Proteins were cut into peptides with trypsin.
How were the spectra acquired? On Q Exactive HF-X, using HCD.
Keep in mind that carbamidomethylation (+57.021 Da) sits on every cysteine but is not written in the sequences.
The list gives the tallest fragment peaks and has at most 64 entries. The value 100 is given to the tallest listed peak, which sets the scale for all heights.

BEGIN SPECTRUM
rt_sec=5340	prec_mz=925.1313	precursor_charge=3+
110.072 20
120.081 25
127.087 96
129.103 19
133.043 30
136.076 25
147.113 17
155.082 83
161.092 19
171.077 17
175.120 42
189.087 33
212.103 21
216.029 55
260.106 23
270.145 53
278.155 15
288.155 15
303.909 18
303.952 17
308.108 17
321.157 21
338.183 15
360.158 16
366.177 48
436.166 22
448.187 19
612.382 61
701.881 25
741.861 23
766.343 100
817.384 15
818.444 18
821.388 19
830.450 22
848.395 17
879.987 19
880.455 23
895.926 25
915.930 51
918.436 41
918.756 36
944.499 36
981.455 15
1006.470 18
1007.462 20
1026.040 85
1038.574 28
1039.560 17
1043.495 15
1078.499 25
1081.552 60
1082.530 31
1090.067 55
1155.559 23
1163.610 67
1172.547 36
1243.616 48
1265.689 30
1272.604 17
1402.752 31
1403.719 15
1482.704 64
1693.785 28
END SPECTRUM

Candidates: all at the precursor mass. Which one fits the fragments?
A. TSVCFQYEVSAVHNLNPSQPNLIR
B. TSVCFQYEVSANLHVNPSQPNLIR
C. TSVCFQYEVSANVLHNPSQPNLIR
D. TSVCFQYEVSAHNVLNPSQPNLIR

Answer: A (TSVCFQYEVSAVHNLNPSQPNLIR). The b and y ions that match come to 16 for A, 13 for B, 13 for C and 13 for D.

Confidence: firm, 99%
Annotation: immonium H (110.07), immonium F (120.08), immonium C(cam) (133.04), immonium Y (136.08), a2 (161.09), b2-18 (171.08), y1 (175.12), b2 (189.09), internal NP (212.10), internal VC (260.11), b3-18 (270.15), b3 (288.16), internal CF (308.11), internal CFQ (436.17), b4 (448.19), y5 (612.38), y12(2+) (701.88), y15(2+) (830.45), y16(2+) (879.99), y17(2+) (944.50), y18(2+) (1026.04), y9 (1038.57), y19-17(2+) (1081.55), y19(2+) (1090.07), y20(2+) (1163.61), b22(2+) (1243.62), y11 (1265.69), y12 (1402.75)